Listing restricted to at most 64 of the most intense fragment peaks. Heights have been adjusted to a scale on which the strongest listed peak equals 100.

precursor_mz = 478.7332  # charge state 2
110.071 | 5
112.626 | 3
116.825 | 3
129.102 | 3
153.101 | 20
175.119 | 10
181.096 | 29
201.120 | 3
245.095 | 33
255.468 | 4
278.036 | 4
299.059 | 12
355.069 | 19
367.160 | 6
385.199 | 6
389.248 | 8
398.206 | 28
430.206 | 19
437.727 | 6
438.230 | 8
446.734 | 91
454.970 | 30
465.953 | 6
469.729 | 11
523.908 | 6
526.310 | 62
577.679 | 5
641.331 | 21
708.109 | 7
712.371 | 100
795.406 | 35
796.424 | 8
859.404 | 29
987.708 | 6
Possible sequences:
1. PM[Oxidation]ADHTLR (confident, 99%)
Modified residues: oxidation on M2
Mass error: -2.8 ppm
Cleavages seen: 6 of 7
Protein match: tRNA (guanine-N(7)-)-methyltransferase (METTL1, Q9UBP6)
Neutral mass: 955.452 Da
Order not shown by the fragments: T6-L7
Matched peaks:
imm(H): 110.071
y1: 175.119
b2-CH4SO: 181.096
b2: 245.095
b4-CH4SO: 367.160
y3: 389.248
y7-CH4SO++: 398.206
y7++: 430.206
p-CH4SO++: 446.734
p-H2O++: 469.729
y4: 526.310
y5: 641.331
y6: 712.371
y7-CH4SO: 795.406
y7: 859.404

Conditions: Sample: Homo sapiens. The method of fragmentation was HCD.